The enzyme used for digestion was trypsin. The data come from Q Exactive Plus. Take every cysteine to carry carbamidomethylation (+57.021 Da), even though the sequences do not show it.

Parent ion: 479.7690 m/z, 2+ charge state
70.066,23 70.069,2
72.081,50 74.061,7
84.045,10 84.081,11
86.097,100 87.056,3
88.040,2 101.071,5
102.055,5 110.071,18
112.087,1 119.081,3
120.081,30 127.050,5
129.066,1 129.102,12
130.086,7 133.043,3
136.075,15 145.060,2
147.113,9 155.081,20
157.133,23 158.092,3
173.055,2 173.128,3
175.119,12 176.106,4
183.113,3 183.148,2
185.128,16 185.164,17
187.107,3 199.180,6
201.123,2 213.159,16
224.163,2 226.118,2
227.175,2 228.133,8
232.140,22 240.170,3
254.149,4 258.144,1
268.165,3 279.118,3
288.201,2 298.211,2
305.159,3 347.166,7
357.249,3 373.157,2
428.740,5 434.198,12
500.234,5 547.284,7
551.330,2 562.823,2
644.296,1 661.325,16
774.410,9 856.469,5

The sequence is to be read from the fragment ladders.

Since the precursor at m/z 479.7690 has charge 2+, its neutral mass is 957.523 Da.

y series read C-terminus first; origin at water plus a proton (19.018):
y1 175.119: +156.101 = R
y2 232.140: +57.021 = G
y3 347.166: +115.026 = a mass that would fit D
y4 434.198: +87.032 = S
y5 547.284: +113.086 = L/I
y6 661.325: +114.041 = N
y7 774.410: +113.085 = L/I
Taking the last y ion from MH+ leaves 184.12 = maybe A + L/I; order not shown

Starting from a proton (1.007), the b series reads from the N-terminus:
b2 185.128: +184.121 = maybe A + L/I; order not shown
b3 298.211: +113.083 = L/I

These steps get as far as <184.121>LNLS<115.026>GR, leaving the gaps open. Mass does not tell L from I, so L stands for either.

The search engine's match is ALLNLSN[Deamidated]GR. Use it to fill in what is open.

Gap 184.121 -> AL (184.121)
Gap 115.026 -> N[Deamidated] (115.027)
Peptide mass: 957.524 Da (calculated).

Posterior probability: 99%
Interpreted peaks:
immonium L/I 86.097
immonium N 87.056
immonium R-NH3 112.087
a2+ 157.133
y1-NH3+ 158.092
y1+ 175.119
b2+ 185.128
y2+ 232.140
b3+ 298.211
y3+ 347.166
y4+ 434.198
y5+ 547.284
y6-NH3+ 644.296
y6+ 661.325
y7+ 774.410